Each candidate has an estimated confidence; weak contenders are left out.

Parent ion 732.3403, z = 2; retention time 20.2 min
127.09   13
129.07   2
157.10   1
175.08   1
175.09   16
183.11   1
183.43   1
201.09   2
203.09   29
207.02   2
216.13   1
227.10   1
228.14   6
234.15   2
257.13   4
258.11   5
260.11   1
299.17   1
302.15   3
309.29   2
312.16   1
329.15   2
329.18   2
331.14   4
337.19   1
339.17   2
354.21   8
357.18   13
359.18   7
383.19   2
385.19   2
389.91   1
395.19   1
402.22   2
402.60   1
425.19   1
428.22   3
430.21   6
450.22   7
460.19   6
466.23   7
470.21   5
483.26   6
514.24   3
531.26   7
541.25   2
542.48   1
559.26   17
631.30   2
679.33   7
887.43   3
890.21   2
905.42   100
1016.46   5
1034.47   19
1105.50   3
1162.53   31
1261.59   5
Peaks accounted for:
129.07 int GA
157.10 int VG
175.09 a2
201.09 int AE
203.09 b2
216.13 y2-H2O
227.10 int EP
228.14 int VGA
234.15 y2
258.11 int GAE
302.15 b3
357.18 int VGAE
359.18 b4
402.22 a5
430.21 b5
450.22 y4
531.26 a6
541.25 b6-H2O
559.26 b6
631.30 y12^2
679.33 y6
905.42 y8
1016.46 y9-H2O
1034.47 y9
1105.50 y10
1162.53 y11
1261.59 y12
Peptide: AMVGAEPETQSESK (confidence 0.99)
Modified residues: none
Formula: C59H98N16O25S
Theoretical neutral mass: 1462.6610 Da
Error: +3.5 ppm
From protein: Armadillo repeat-containing X-linked protein 4 (ARMCX4, Q5H9R4)
Residues: 105-118
Species: Homo sapiens
Observed mass: 1462.666 Da

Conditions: The sample was taken from Homo sapiens. Digest: trypsin. Fragment ions were generated by HCD.